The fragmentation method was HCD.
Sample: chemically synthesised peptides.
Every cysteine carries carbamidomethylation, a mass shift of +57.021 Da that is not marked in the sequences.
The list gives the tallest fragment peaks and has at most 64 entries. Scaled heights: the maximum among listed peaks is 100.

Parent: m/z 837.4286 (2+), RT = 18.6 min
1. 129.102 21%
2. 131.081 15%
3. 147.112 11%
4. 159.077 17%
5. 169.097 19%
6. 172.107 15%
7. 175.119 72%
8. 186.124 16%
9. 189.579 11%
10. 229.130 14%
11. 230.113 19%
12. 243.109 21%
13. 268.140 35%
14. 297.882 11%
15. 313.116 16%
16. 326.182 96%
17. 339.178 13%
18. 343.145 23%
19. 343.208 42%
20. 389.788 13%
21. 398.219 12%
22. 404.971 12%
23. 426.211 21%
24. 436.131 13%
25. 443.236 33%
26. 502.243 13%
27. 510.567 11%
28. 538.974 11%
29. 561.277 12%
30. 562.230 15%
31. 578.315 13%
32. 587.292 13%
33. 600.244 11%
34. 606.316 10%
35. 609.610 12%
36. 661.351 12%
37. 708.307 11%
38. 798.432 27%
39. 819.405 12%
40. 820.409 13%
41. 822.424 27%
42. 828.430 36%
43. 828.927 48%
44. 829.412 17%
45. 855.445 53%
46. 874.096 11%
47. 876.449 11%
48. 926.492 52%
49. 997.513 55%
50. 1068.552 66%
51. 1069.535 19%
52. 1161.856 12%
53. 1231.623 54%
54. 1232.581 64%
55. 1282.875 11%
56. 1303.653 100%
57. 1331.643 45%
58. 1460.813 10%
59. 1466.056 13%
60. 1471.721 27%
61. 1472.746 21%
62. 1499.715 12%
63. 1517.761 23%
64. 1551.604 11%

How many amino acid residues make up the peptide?
20 amino acid residues.

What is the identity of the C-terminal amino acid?
Arginine (R).

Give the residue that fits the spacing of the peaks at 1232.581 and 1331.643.
The observed gap, 99.062, agrees with the residue mass of valine (V), 99.068.

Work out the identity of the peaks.
a2: 131.081
b2: 159.077
PA internal: 169.097
y1: 175.119
y2-NH3: 229.130
b3: 230.113
GAGG internal: 243.109
y3-NH3: 326.182
y3: 343.208
b5-NH3: 426.211
b5: 443.236
y10: 798.432
b9: 819.405
parent-H2O²⁺: 828.430
parent-NH3²⁺: 828.927
y11: 855.445
b10: 876.449
y12: 926.492
y13: 997.513
y14: 1068.552
y15: 1231.623
b16: 1232.581
a17: 1303.653
b17: 1331.643
b19: 1499.715

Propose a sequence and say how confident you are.
SAAGRYAAAGAGGGGGVPAR, 0.99

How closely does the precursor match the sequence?
The computed m/z is 837.4270; the error is therefore +2.0 ppm.